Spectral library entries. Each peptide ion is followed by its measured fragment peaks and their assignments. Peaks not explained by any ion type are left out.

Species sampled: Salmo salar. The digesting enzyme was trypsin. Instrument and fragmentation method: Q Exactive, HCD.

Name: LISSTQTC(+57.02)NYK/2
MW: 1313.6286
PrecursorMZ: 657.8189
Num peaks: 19
129.102 8 y1-H2O
130.087 4 y1-NH3
147.113 12 y1
173.129 3 int IS-CO
199.180 100 a2
201.122 3 int IS
212.104 2 int TQ-H2O
227.175 28 b2
230.113 4 int TQ
314.208 5 b3
424.217 4 y3
448.699 5 y7-H2O++
584.248 6 y4
685.293 9 y5
796.333 4 y6-NH3
813.344 4 y6
914.390 4 y7
1001.430 3 y8
1088.466 21 y9
Confidence in the match: very strong

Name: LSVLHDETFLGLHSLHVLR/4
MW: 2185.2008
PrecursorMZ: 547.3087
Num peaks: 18
110.072 66 immonium H
120.081 100 immonium F
159.113 14 int SV-CO
173.129 32 a2
175.119 46 y1
187.108 12 int SV
201.124 16 b2
251.151 19 int LH
387.274 12 y3
431.258 16 y7++
516.311 15 y9++
524.331 17 y4
591.986 29 y15+++
629.681 11 y16+++
637.417 11 y5
724.445 43 y6
818.945 13 y14++
861.505 16 y7
Confidence in the match: very strong

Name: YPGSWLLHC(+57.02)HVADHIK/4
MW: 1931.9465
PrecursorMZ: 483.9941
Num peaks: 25
110.072 27 immonium H
127.087 4 int PG-CO
129.102 11 y1-H2O
130.086 12 y1-NH3
136.076 100 immonium Y
147.113 13 y1
155.081 7 int PG
159.092 11 immonium W
223.155 4 int LH-CO
233.129 3 a2
242.114 5 int PGS
251.150 6 int LH
260.197 6 y2
298.096 4 int HC(+57.02)
324.131 4 int ADH
397.256 6 y3
443.227 5 y15++++
490.247 3 y8++
558.772 8 y9++
583.321 10 y5
590.635 4 y15+++
615.314 6 y10++
671.856 5 y11++
682.388 4 y6
819.440 4 y7
Confidence in the match: very strong

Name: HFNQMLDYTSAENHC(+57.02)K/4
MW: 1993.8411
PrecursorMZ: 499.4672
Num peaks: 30
101.071 12 immonium Q
104.053 85 immonium M
110.072 56 immonium H
120.081 11 immonium F
136.076 89 immonium Y
229.118 20 int LD
237.123 15 int YT-CO
251.102 100 int DY-CO
257.140 22 a2
264.122 10 b4++
265.119 12 int YT
279.097 27 int DY
285.134 55 b2
307.143 23 y2
379.666 9 y6++
380.144 9 int DYT
381.167 39 b3-H2O
399.178 17 b3
423.182 15 y7++
444.203 14 y3
473.705 27 y8++
527.236 100 b4
555.233 13 y9++
558.242 14 y4
612.748 10 y10++
658.276 25 b5
687.285 14 y5
758.322 21 y6
845.358 44 y7
946.396 21 y8
Confidence in the match: very strong

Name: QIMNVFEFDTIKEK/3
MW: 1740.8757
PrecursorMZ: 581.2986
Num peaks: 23
101.071 6 a1
102.055 15 immonium E
104.053 33 immonium M
120.081 100 immonium F
129.102 43 y1-H2O
130.086 7 y1-NH3
147.113 10 y1
214.155 15 a2
246.090 25 int MN
249.123 12 int FE-CO
263.103 6 int FD
276.155 6 y2
277.118 15 int FE
404.249 9 y3
469.224 17 b4-H2O
517.335 6 y4
568.289 22 b5-H2O
569.283 11 b5-NH3
618.382 13 y5
715.358 6 b6-H2O
733.411 13 y6
880.474 18 y7
1009.512 8 y8
Confidence in the match: very strong

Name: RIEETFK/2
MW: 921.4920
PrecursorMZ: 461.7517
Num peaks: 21
102.056 6 immonium E
112.087 5 immonium R-NH3
120.081 100 immonium F
129.102 77 y1-H2O
130.086 67 y1-NH3
147.113 69 y1
215.138 13 int IE-CO
243.133 5 int IE
270.192 5 b2
294.181 16 y2
306.160 5 b5-H2O++
395.230 6 y3
399.234 15 b3
452.747 6 precursor-H2O++
500.283 11 a4
528.277 31 b4
601.327 16 a5
611.313 19 b5-H2O
629.324 41 b5
748.397 35 a6
776.391 12 b6
Confidence in the match: very strong